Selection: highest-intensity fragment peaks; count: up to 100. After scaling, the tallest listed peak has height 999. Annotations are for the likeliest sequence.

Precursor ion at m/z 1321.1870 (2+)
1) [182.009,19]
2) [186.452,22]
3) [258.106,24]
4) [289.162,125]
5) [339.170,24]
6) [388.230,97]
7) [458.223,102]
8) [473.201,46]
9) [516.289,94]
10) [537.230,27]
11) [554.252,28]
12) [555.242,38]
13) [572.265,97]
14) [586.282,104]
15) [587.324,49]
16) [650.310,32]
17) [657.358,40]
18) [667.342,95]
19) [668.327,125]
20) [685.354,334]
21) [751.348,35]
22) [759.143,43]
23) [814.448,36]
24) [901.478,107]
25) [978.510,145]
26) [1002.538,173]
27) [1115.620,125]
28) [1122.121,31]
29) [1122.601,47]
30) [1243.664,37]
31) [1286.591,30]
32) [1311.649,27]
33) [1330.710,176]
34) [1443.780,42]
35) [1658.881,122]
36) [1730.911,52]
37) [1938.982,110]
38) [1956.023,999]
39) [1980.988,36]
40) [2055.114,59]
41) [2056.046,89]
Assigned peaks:
289.162 y2 +NR
388.230 y3 +V
516.289 y4 +Q
587.324 y5 +A
814.448 y7 +NL
901.478 y8 +S
1002.538 y9 +T
1115.620 y10 +L
1243.664 y11 +Q
1330.710 y12 +S
1443.780 y13 +L
1658.881 y15 +SQ
1956.023 y18 +PEA
978.510 y18(2+)
2055.114 y19 +V
458.223 b4
586.282 b5 +Q
685.354 b6 +V
1938.982 y18-NH3
667.342 b6-H2O
668.327 b6-NH3
657.358 a6
258.106 int. QE
473.201 int. SQEQ
Shortlist:
- ISQEQVPEASQLSQLTSNLAQVNR selected as M+1	fairly high
Mods: none | Chemical formula: C110H186N34O41 | Calculated mass: 2639.3515 Da | Bonds covered: 15 of 23 | Organism: Homo sapiens

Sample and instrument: Sample source (organism): Homo sapiens. The peptides come from proteins digested with trypsin. Fragmentation: HCD.